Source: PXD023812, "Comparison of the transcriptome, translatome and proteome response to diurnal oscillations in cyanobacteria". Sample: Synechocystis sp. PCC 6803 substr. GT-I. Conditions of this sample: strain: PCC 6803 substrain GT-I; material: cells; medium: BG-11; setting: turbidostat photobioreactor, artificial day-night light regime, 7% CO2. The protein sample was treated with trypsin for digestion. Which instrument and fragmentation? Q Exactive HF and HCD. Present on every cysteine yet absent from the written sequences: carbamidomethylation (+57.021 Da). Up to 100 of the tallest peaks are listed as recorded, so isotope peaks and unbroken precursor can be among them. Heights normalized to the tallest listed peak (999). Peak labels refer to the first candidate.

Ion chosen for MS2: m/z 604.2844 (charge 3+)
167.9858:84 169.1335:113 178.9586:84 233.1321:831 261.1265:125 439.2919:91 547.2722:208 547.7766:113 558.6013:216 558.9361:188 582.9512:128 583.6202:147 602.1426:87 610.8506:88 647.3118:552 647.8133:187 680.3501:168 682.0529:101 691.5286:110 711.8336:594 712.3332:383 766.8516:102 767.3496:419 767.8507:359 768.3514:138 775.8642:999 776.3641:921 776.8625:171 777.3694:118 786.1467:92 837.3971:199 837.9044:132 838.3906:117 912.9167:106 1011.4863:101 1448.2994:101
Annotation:
547.2722 → y9++
647.3118 → y11++
711.8336 → y12++
775.8642 → y13++
261.1265 → b2
766.8516 → y13-H2O++
767.3496 → y13-NH3++
233.1321 → a2
582.9512 → precursor-CH4SO+++
547.7766 → y9++ M+1
647.8133 → y11++ M+1
712.3332 → y12++ M+1
767.8507 → y13-NH3++ M+1
768.3514 → y13-NH3++ M+2
776.3641 → y13++ M+1
776.8625 → y13++ M+2
777.3694 → y13++ M+3
Top candidate: M[Oxidation]IQEAETFAAQDRER, probable
Modified residues: oxidation on M1
Precursor mass error: -0.1 ppm
Share of listed intensity explained: 73%
Cleavages seen: 4 of 14
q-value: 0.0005
From protein: Chaperone protein dnaK3 (dnaK3, P73098)
Position in protein: 510-524
Organism: Synechocystis sp.
Neutral mass: 1809.831 Da
Residues whose order the peaks leave open: M1-I2, A5-E6, T7-R15